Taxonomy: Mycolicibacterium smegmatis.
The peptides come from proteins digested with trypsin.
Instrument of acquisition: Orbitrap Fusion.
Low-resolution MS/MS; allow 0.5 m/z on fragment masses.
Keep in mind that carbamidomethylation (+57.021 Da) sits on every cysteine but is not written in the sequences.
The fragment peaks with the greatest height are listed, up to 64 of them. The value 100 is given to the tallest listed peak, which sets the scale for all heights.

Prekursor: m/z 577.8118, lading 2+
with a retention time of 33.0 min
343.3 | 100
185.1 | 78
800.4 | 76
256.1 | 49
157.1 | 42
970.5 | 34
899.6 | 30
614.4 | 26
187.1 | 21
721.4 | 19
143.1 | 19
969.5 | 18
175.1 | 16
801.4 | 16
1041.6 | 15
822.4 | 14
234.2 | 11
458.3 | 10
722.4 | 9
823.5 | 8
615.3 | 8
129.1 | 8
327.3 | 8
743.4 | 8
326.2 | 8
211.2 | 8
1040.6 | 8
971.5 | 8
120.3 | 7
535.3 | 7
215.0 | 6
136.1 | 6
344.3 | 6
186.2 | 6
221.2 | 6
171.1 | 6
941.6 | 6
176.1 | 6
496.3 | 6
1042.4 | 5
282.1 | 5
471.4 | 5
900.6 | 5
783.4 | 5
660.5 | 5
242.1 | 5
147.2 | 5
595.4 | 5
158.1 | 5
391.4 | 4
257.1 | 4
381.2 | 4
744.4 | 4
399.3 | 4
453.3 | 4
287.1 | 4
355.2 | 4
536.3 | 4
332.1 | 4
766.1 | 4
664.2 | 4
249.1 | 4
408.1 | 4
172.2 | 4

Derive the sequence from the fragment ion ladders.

Precursor m/z = 577.8118, charge = 2+, neutral mass = 1153.609 Da.

y ions: C-terminus first, starting mass water plus a proton (19.018):
y1 175.1: +156.1 = R
y3 343.3: +168.2 = possibly A + P (order not shown)
y4 458.3: +115.0 = D
y 614.4: +156.1 = possibly R, or G + V (order not shown)
y 743.4: +129.0 = E
y 800.4: +57.0 = G
y 899.6: +99.2 = V
y 970.5: +70.9 = A
y 1041.6: +71.1 = A
Spacing between the final y ion and MH+: 113.0 = L/I

The b ions, taken from the N-terminus, build up from a proton (1.007):
b2 185.1: +184.1 = possibly A + L/I, or P + S (order not shown)
b3 256.1: +71.0 = A
b4 355.2: +99.1 = V

Together the steps give LAAVGE[156.1]D[168.2]R, with each open stretch written as its mass. Any L could be I.

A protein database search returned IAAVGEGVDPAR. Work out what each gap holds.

156.1 = GV (calculated 156.090)
168.2 = PA (calculated 168.090)
Its calculated mass is 1153.609 Da, and the precursor gives 1153.609.

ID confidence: 99%
Fragment assignments:
343.3: y3+
185.1: b2+
800.4: y8+
256.1: b3+
157.1: a2+ or y1-H2O+
970.5: y10+
899.6: y9+
614.4: y6+
175.1: y1+
801.4: y8+ iso1
1041.6: y11+
458.3: y4+
615.3: y6+ iso1
327.3: a4+
743.4: y7+
326.2: y3-NH3+
971.5: y10+ iso1
1042.4: y11+ iso1
900.6: y9+ iso1
783.4: y8-NH3+
744.4: y7+ iso1
355.2: b4+